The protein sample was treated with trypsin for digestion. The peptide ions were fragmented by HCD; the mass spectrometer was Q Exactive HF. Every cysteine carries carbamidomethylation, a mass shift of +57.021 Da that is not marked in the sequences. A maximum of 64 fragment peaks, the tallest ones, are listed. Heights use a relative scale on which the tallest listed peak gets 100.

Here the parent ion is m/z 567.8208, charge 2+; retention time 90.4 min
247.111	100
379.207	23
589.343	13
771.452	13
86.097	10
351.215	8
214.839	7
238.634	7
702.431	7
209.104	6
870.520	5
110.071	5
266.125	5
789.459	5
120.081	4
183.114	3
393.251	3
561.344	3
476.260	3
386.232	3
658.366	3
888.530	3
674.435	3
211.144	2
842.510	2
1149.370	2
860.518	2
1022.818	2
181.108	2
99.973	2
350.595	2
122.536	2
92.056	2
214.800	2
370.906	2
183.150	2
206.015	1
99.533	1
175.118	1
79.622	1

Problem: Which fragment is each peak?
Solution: imm(L/I) (86.097) | imm(H) (110.071) | a2 (181.108) | internal LP-CO (183.150) | b2 (209.104) | internal LP (211.144) | b5++ (238.634) | y2 (247.111) | b3 (266.125) | a4 (351.215) | b4 (379.207) | b8-H2O++ (386.232) | b5 (476.260) | b6 (589.343) | a7 (674.435) | b7 (702.431) | b8-H2O (771.452) | b8 (789.459) | b9-H2O (870.520) | b9 (888.530)

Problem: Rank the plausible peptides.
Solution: HAGLPLLSVPM
How sure: confident

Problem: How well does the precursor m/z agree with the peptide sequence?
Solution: Expected m/z 567.8206; deviation +0.3 ppm.

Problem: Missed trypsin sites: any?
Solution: No site was missed.

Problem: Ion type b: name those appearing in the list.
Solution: b2, b3, b4, b5, b6, b7, b8 and b9.